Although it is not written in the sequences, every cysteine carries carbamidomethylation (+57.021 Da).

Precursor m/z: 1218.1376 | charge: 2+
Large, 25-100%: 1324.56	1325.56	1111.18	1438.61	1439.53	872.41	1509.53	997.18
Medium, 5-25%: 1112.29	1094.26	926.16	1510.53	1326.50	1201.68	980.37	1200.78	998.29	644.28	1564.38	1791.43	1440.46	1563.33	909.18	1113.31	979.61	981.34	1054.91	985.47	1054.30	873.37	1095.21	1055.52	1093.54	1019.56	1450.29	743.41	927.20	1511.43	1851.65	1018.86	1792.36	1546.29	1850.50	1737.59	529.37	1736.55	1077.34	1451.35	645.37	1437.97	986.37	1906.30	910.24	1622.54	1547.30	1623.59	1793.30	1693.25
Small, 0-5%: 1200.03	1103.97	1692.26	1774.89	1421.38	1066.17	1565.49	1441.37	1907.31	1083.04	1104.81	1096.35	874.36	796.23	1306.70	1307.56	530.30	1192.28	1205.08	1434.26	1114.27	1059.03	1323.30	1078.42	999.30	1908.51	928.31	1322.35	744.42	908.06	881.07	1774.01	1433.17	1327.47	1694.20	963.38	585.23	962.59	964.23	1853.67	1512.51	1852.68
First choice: DLVAWNNIANPNQIEVDQLLR [firm]
Elemental formula: C107H171N31O34
Precursor error: +0.1 ppm
Explained intensity: 70%
Backbone bonds with an ion: 13 of 20
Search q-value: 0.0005
Observed mass: 2434.261 Da
Ions assigned: y5 = 644.28; y7 = 872.41; y8 = 985.47; y11 = 1324.56; y12 = 1438.61; y13 = 1509.53; y14 = 1622.54; y15 = 1736.55; y16 = 1850.50; y17++ = 1018.86; y18++ = 1054.30; y19++ = 1103.97; b8 = 926.16; b9 = 997.18; b10 = 1111.18; b12 = 1322.35; b13 = 1450.29; b14 = 1563.33; b16 = 1791.43; y12-NH3 = 1421.38; b7-NH3 = 796.23; b8-H2O = 908.06; b8-NH3 = 909.18; b9-NH3 = 980.37; b10-NH3 = 1094.26; y5 13C = 645.37; y7 13C = 873.37; b8-NH3 13C = 910.24; b8 13C = 927.20; b9-NH3 13C = 981.34; y8 13C = 986.37; b9 13C = 998.29; b10-NH3 13C = 1095.21; b10 13C = 1112.29; b12 13C = 1323.30; y11 13C = 1325.56; y12 13C = 1439.53; b13 13C = 1451.35; y13 13C = 1510.53; b14 13C = 1564.38; y14 13C = 1623.59; y15 13C = 1737.59; b16 13C = 1792.36; y16 13C = 1851.65

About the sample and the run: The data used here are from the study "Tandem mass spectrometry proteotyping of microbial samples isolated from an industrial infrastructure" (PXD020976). The protein sample was treated with trypsin for digestion. The spectra were recorded on LTQ Orbitrap. The fragment scans are low resolution (about ±0.5 m/z).